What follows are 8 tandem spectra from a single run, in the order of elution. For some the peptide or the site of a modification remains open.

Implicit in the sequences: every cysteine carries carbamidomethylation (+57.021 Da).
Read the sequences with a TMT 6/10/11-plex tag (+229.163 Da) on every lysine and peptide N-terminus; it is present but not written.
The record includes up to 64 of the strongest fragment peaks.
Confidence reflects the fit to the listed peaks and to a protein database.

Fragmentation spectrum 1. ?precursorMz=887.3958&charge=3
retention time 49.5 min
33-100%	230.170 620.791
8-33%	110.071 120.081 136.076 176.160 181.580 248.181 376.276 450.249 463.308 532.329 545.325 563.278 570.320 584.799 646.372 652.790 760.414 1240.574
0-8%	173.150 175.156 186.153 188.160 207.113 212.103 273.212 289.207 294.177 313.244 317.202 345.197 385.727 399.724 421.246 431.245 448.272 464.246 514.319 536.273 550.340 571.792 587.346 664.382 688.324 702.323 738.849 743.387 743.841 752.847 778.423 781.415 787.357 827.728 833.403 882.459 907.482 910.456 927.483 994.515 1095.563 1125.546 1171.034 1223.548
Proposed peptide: SNRPNEM[Oxidation]DDYTSFNNS[Phospho]SK
Conf.: 0.60
Not ruled out: SNRPNEM[Oxidation]DDYTS[Phospho]FNNSSK (0.30)
Localization is not certain.
Peak annotations (top candidate): {"y1": 376.276, "y2": 463.308, "b1": 317.202, "b2": 431.245, "b3": 587.346, "b3²⁺": 294.177, "b5²⁺": 399.724, "b6": 927.483, "b6²⁺": 464.246, "b9²⁺": 652.790, "y3-H3PO4": 532.329, "y4-H3PO4": 646.372, "y5-H3PO4": 760.414, "y6-H3PO4": 907.482, "y7-H3PO4": 994.515, "y8-H3PO4": 1095.563, "b3-NH3": 570.320, "b5-NH3": 781.415, "b6-NH3": 910.456, "b8-CH4SO": 1125.546, "b9-CH4SO": 1240.574, "a1": 289.207, "imm(F)": 120.081, "imm(Y)": 136.076, "whole tag": 230.170}

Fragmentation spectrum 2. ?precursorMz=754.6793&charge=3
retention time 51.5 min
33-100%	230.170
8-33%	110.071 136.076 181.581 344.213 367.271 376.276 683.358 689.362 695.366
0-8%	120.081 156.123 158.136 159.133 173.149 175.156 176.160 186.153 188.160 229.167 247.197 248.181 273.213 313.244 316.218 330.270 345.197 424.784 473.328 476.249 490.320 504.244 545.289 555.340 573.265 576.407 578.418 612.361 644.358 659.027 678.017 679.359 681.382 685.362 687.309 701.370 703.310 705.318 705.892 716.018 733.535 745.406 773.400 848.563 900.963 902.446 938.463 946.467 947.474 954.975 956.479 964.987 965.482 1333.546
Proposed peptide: NCSNS[Phospho]S[Phospho]NNFDKK
Conf.: 0.50
Not ruled out: NCS[Phospho]NSS[Phospho]NNFDKK (0.25); NCS[Phospho]NS[Phospho]SNNFDKK (0.20)
Localization is not certain.
Peak annotations (top candidate): {"y1": 376.276, "y2": 733.535, "y2²⁺": 367.271, "y3": 848.563, "y3²⁺": 424.784, "y5²⁺": 555.340, "y6²⁺": 612.361, "b1": 344.213, "b2": 504.244, "b4": 705.318, "b3-H2O": 573.265, "b4-H2O": 687.309, "a1": 316.218, "a2": 476.249, "imm(F)": 120.081, "whole tag": 230.170}

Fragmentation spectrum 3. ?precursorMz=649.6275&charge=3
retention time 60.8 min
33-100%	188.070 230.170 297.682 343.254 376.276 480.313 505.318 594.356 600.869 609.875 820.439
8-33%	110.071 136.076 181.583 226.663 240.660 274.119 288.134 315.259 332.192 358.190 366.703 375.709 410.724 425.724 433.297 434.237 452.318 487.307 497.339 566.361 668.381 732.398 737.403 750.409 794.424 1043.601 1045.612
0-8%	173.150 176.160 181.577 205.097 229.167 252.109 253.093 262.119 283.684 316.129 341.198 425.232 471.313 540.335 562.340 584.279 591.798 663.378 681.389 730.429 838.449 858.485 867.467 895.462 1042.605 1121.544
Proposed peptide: LHNSS[Phospho]YTS[Phospho]YEK
Conf.: 0.85
Not ruled out: LHNSS[Phospho]YT[Phospho]SYEK (0.05)
Localization is not certain.
Peak annotations (top candidate): {"y1": 376.276, "y2": 505.318, "y3": 668.381, "b1": 343.254, "b2": 480.313, "b2²⁺": 240.660, "b3": 594.356, "b3²⁺": 297.682, "b4": 681.389, "b4²⁺": 341.198, "y2-H2O": 487.307, "y4-H3PO4": 737.403, "y5-H3PO4": 838.449, "b4-H2O": 663.378, "b4-H2O²⁺": 332.192, "b5-H3PO4": 750.409, "b5-H3PO4²⁺": 375.709, "a1": 315.259, "a2": 452.318, "a3": 566.361, "int(HN)": 252.109, "imm(H)": 110.071, "imm(Y)": 136.076, "whole tag": 230.170}

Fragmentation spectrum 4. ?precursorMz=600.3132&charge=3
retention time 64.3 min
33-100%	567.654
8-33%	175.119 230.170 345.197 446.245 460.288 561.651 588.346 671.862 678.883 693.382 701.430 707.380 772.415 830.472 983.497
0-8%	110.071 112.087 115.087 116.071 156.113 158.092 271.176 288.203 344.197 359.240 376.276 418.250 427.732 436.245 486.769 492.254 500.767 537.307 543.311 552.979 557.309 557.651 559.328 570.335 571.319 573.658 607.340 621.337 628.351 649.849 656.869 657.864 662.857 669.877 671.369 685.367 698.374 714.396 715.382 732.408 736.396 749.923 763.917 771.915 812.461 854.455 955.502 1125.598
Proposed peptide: DTLS[Phospho]SREIQTAIR
Conf.: 0.98
Peak annotations: {"y1": 175.119, "y2": 288.203, "y3": 359.240, "y4": 460.288, "y5": 588.346, "y6": 701.430, "y7": 830.472, "y9²⁺": 537.307, "b1": 345.197, "b2": 446.245, "b3": 559.328, "y1-NH3": 158.092, "y2-NH3": 271.176, "y5-H2O": 570.335, "y5-NH3": 571.319, "y7-H2O": 812.461, "y12-H3PO4²⁺": 678.883, "b4-H3PO4": 628.351, "b5-H3PO4": 715.382, "b6-H3PO4²⁺": 436.245, "b7-H3PO4²⁺": 500.767, "b8-H3PO4²⁺": 557.309, "b9-H3PO4²⁺": 621.337, "b10-H3PO4²⁺": 671.862, "b11-H3PO4²⁺": 707.380, "b12-H3PO4²⁺": 763.917, "a2": 418.250, "p-H3PO4³⁺": 567.654, "imm(R-NH3)": 112.087, "whole tag": 230.170}

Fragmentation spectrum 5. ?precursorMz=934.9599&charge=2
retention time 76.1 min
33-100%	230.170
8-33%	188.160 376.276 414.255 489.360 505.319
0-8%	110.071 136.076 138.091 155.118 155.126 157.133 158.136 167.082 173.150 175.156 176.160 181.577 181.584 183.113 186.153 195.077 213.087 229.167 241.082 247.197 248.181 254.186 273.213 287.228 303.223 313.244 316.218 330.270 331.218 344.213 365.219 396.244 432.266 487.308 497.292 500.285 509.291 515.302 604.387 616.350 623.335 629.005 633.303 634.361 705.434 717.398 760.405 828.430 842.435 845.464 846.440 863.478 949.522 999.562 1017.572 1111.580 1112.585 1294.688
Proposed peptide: TTM[Oxidation]VY[Phospho]NETDLK
Conf.: 0.75
Not ruled out: TT[Phospho]M[Oxidation]VYNETDLK (0.20)
Localization is not certain.
Peak annotations (top candidate): {"y1": 376.276, "y2": 489.360, "y3": 604.387, "y4": 705.434, "b1": 331.218, "b2": 432.266, "b2-H2O": 414.255, "b3-CH4SO": 515.302, "a1": 303.223, "imm(Y)": 136.076, "whole tag": 230.170}

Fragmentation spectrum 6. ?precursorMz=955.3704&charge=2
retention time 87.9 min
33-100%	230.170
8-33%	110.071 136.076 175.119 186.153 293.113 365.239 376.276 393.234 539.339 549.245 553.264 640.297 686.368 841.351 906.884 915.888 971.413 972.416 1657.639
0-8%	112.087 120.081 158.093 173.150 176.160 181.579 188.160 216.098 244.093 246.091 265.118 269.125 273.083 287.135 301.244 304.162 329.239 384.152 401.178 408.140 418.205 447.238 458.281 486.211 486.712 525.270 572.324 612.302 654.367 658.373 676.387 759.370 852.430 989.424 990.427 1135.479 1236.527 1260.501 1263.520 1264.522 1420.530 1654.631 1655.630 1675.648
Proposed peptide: YCSFS[Phospho]DYEMNER
Conf.: 0.98
Peak annotations: {"y1": 175.119, "y2": 304.162, "y3": 418.205, "y4": 549.245, "y6": 841.351, "b1": 393.234, "b2": 553.264, "b3": 640.297, "y1-NH3": 158.093, "y2-NH3": 287.135, "y3-NH3": 401.178, "b6-H3PO4": 971.413, "b8-H3PO4": 1263.520, "a1": 365.239, "a2": 525.270, "a3": 612.302, "int(DYE)": 408.140, "imm(R-NH3)": 112.087, "imm(F)": 120.081, "imm(Y)": 136.076, "whole tag": 230.170, "b6-H3PO4 isotope": 972.416}

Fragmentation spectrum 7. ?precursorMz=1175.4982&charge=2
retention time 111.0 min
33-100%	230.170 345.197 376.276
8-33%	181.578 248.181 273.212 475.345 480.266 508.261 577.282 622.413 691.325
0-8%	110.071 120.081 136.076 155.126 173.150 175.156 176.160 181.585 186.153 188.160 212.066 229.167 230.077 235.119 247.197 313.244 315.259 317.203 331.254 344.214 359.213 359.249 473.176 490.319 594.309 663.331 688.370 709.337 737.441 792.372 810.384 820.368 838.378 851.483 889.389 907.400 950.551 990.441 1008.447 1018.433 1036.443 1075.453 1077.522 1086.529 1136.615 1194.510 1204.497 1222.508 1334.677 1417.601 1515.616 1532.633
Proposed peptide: DYS[Phospho]NES[Phospho]EGEVNDFVK
Conf.: 0.99
Peak annotations: {"y1": 376.276, "y2": 475.345, "y3": 622.413, "y4": 737.441, "y5": 851.483, "y6": 950.551, "y8": 1136.615, "y12²⁺": 838.378, "b1": 345.197, "b2": 508.261, "y1-NH3": 359.249, "y10-H3PO4": 1334.677, "b3-H3PO4": 577.282, "b4-H3PO4": 691.325, "b5-H3PO4": 820.368, "a1": 317.203, "a2": 480.266, "int(ND)": 230.077, "imm(F)": 120.081, "imm(Y)": 136.076, "whole tag": 230.170}

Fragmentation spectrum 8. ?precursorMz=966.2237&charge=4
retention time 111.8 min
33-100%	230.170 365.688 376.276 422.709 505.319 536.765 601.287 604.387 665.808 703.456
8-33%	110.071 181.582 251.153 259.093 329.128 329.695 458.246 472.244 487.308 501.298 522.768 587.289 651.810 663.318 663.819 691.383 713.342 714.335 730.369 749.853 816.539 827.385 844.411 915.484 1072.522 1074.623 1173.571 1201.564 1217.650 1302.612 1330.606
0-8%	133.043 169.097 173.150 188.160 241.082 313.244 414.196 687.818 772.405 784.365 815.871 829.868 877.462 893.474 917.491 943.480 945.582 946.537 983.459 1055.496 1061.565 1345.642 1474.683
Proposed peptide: RDNDNVEEEPACFLKDT[Phospho]TDEELVVEK
Conf.: 0.60
Not ruled out: RDNDNVEEEPACFLKDTT[Phospho]DEELVVEK (0.40)
Localization is not certain.
Peak annotations (top candidate): {"y1": 376.276, "y2": 505.319, "y3": 604.387, "y4": 703.456, "y5": 816.539, "y6": 945.582, "y7": 1074.623, "b2": 501.298, "b2²⁺": 251.153, "b4": 730.369, "b4²⁺": 365.688, "b5": 844.411, "b5²⁺": 422.709, "b6": 943.480, "b6²⁺": 472.244, "b7": 1072.522, "b7²⁺": 536.765, "b8": 1201.564, "b8²⁺": 601.287, "b9": 1330.606, "b9²⁺": 665.808, "b10²⁺": 714.335, "b11²⁺": 749.853, "b12²⁺": 829.868, "y2-H2O": 487.308, "y17-H3PO4²⁺": 1217.650, "b4-NH3": 713.342, "b5-NH3": 827.385, "b5-NH3²⁺": 414.196, "b7-NH3": 1055.496, "b19-H3PO4²⁺": 1345.642, "b21-H3PO4²⁺": 1474.683, "a6": 915.484, "a8": 1173.571, "a9": 1302.612, "int(PA)": 169.097, "int(EE-H2O)": 241.082, "int(EE)": 259.093, "int(PAC)": 329.128, "int(PACFLK)": 946.537, "imm(C(cam))": 133.043, "whole tag": 230.170}

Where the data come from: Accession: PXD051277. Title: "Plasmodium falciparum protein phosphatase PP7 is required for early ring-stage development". This one is from Plasmodium falciparum 3D7. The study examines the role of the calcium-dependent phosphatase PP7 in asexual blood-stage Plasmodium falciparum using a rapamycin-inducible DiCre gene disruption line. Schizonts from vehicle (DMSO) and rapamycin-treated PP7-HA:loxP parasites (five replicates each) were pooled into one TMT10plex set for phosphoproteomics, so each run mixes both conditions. Sample conditions: strain: 3D7 DiCre PP7-HA:loxP; material: schizonts (saponin-lysed parasite pellet); medium: RPMI 1640 with Albumax II in human erythrocytes; extract: SMOAC phosphopeptide enrichment, basic reversed-phase fractionation; tmt channels: vehicle (DMSO) vs rapamycin-induced PP7 disruption, 5 each; fraction: fraction 4. Proteins were cut into peptides with trypsin. Instrument: Orbitrap Eclipse; fragmentation: HCD.